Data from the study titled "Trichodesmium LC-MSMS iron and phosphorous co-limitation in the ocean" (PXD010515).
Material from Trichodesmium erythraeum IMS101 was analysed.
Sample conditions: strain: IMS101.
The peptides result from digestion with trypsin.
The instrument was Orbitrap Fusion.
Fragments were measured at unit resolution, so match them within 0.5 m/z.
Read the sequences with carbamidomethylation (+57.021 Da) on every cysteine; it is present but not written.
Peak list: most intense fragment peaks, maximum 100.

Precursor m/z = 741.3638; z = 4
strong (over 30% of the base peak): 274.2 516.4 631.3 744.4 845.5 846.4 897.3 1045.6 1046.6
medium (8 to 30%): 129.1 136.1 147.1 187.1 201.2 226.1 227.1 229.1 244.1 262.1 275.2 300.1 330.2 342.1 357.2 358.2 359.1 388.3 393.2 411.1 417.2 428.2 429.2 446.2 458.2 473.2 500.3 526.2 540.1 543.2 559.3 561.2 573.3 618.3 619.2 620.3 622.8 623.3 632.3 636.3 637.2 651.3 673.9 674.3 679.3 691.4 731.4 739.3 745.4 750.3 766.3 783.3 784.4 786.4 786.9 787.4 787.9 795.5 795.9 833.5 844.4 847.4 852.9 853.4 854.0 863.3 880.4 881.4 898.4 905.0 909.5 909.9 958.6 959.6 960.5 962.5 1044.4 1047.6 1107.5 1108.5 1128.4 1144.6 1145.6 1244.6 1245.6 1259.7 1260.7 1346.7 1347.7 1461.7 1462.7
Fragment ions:
immonium Y 136.1
y1 147.1
b2 244.1
y2 275.2
a3 330.2
y3 388.3
b4 473.2
y4 516.4
b9^2+ or y10^2+ 573.3
b5-H2O 618.3
b5-NH3 619.2
y5 631.3
y5 M+1 632.3
b5 636.3
b5 M+1 637.2
y12^2+ 674.3
y13^2+ 731.4
y6 744.4
y6 M+1 745.4
b6-NH3 766.3
b6 783.3
b6 M+1 784.4
y14^2+ 795.5
y7 845.5
y7 M+1 846.4
y15^2+ 853.4
b7-NH3 880.4
b7-NH3 M+1 881.4
b7 897.3
b7 M+1 898.4
y16^2+ 909.5
y8 958.6
b8 1044.4
y9 1045.6
y9 M+1 1046.6
b9-NH3 1128.4
y10 1144.6
y10 M+1 1145.6
y11 1259.7
y11 M+1 1260.7
y12 1346.7
y12 M+1 1347.7
y13 1461.7
y13 M+1 1462.7
Candidates, best first:
- DKNDYFNFTLDQDSDVSLTLDQLKK (99%)
PTMs: none
Chemical formula: C130H200N32O47
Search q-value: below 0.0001
Protein: Peptidase-like (Tery_1892, Q114C6)
Position in protein: 152-176
Observed mass: 2961.426 Da
Order not shown by the fragments: D1-K2, N3-D4